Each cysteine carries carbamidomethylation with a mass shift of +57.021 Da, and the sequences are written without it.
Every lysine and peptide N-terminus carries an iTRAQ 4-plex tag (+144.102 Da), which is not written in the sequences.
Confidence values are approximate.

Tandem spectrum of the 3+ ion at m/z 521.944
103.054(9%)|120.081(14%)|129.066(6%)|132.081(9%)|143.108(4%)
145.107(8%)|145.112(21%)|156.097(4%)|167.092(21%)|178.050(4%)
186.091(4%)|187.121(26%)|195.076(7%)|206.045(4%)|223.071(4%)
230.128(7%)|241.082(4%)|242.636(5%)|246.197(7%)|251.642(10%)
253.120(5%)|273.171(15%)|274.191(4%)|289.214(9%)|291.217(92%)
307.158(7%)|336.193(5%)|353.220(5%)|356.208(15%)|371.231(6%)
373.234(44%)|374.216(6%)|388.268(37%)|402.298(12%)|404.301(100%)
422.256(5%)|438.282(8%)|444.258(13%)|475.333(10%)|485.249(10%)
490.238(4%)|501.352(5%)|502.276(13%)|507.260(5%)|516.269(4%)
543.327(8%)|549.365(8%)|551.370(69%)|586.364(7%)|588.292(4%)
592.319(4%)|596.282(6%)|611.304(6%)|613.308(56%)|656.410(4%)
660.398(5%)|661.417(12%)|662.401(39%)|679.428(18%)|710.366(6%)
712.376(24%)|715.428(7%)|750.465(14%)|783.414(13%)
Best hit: none found
Precursor neutral mass: 1562.810 Da

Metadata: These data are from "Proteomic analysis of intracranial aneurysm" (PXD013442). The biological source of the sample is Homo sapiens. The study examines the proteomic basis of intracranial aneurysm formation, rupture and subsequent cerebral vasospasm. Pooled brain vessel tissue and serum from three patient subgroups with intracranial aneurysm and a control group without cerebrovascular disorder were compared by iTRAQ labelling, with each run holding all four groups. Sample conditions: material: brain vessel tissue; groups in itraq mix: control and three intracranial aneurysm subgroups (pooled). Digestion was done with trypsin. Setup: LTQ Orbitrap, HCD.